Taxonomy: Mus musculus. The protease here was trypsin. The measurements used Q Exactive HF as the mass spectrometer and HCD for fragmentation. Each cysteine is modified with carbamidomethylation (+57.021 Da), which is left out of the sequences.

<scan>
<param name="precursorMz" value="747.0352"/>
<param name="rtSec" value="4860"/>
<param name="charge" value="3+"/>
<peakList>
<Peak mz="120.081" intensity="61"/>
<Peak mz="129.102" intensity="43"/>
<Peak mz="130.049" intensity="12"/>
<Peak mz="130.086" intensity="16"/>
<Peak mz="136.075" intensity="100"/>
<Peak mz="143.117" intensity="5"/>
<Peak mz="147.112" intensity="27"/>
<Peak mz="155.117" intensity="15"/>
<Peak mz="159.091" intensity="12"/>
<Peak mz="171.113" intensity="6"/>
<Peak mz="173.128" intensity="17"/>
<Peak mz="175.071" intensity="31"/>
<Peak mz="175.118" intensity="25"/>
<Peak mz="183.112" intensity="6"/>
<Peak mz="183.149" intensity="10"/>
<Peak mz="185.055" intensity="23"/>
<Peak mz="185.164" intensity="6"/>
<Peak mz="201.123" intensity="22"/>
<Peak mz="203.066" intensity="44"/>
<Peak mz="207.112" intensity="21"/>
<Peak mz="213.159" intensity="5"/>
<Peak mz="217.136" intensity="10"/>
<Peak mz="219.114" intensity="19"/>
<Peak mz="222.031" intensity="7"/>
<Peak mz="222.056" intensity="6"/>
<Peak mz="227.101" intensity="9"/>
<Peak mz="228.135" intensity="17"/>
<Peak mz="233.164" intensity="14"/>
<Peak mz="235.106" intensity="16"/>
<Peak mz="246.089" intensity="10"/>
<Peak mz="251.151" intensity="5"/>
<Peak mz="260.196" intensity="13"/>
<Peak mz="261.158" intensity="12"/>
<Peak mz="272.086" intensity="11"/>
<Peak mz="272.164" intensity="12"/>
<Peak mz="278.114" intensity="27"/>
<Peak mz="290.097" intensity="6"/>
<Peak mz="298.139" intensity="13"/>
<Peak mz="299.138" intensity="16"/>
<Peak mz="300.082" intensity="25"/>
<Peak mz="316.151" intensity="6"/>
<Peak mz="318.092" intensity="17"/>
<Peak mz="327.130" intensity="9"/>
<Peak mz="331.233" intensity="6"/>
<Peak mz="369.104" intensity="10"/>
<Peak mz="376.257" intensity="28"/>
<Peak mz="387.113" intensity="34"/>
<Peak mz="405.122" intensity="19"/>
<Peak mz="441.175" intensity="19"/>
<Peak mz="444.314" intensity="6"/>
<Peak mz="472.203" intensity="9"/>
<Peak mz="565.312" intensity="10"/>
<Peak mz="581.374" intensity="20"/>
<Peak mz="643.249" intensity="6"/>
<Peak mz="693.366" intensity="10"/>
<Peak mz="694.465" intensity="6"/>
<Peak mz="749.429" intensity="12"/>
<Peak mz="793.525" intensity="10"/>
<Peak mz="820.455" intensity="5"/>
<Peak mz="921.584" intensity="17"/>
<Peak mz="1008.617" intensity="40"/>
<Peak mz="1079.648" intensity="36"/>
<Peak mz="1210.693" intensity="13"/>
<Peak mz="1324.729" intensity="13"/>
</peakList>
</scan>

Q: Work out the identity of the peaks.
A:
129.102,y1-H2O
130.086,y1-NH3
136.075,Y immonium
143.117,int AV-CO
147.112,y1
171.113,int AV
173.128,int SL-CO
175.071,a2
183.112,int SL-H2O
185.055,b2-H2O
185.164,int VI-CO
201.123,int SL
203.066,b2
207.112,int AY-CO
213.159,int VI
228.135,int GAV
235.106,int AY
246.089,int NM
251.151,int IH
260.196,y2
278.114,int YN
290.097,a3
298.139,int N(+0.98)SL-H2O
299.138,int YY-CO
300.082,b3-H2O
316.151,int N(+0.98)SL
318.092,b3
327.130,int YY
331.233,y3
387.113,b4-H2O
405.122,b4
441.175,int YYN
444.314,y4
581.374,y5
694.465,y6
793.525,y7
921.584,y9
1008.617,y10
1079.648,y11
1210.693,y12
1324.729,y13

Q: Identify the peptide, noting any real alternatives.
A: DSN(+0.98)SLAYYNMASGAVIHLALK
How sure: confident, 99%

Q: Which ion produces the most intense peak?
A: At m/z 136.075 the ion is Y immonium, which denotes the immonium ion of tyrosine.

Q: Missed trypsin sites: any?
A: It has none.